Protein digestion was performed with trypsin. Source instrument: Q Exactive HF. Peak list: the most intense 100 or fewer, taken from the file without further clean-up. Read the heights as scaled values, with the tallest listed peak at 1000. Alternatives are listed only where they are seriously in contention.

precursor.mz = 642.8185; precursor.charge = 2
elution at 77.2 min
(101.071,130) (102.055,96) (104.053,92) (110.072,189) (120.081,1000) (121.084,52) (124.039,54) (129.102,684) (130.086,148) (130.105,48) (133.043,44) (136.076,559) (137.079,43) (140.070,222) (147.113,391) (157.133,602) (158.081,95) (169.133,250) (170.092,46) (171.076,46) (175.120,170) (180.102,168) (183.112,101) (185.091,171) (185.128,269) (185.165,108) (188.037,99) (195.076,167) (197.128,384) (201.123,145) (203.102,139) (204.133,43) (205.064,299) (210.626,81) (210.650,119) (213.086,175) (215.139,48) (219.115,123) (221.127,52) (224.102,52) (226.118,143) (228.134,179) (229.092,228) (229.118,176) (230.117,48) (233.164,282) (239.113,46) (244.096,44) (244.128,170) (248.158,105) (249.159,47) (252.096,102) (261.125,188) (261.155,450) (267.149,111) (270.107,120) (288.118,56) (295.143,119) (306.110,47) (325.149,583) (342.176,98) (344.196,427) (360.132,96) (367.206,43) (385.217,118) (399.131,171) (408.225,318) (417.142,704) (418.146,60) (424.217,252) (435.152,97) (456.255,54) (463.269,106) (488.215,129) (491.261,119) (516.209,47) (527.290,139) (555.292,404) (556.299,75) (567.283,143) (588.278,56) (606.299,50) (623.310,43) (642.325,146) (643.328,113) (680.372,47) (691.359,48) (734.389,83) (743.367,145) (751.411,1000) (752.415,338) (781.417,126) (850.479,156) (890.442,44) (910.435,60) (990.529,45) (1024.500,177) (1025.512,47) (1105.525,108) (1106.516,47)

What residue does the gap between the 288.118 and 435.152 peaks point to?
Peak-to-peak difference 147.034; matches methionine (M) with oxidation, residue mass 147.035.

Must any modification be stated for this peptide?
Yes, the peptide is modified: oxidation on M4.

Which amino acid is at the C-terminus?
Residue: lysine (K).

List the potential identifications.
ETGM[Oxidation]VPVFFNK
Posterior probability: 99%
Alternative assignments: none

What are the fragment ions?
102.055,a1
104.053,imm M
120.081,imm F
121.084,imm F+i
129.102,y1-18
130.086,y1-17
130.105,y1-18+i
147.113,y1
203.102,a2
213.086,b2-18
244.128,y2-17
261.155,y2
270.107,b3-18
288.118,b3
306.110,internal-TGM[Oxidation]
344.196,internal-PVF
408.225,y3
417.142,b4-18
418.146,b4-18+i
435.152,b4
491.261,internal-PVFF
516.209,b5-18
555.292,y4
556.299,y4+i
567.283,b6-64
734.389,y6-17
751.411,y6
752.415,y6+i
850.479,y7
990.529,y9-64

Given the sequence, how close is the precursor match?
The theoretical value, m/z 642.8183, yields a relative error of +0.3 ppm.

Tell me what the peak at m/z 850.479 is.
m/z 850.479 is y7: the last 7 residues (VPVFFNK), charge 1+.

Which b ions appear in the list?
b3 and b4.

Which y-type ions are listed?
y1, y2, y3, y4, y6 and y7.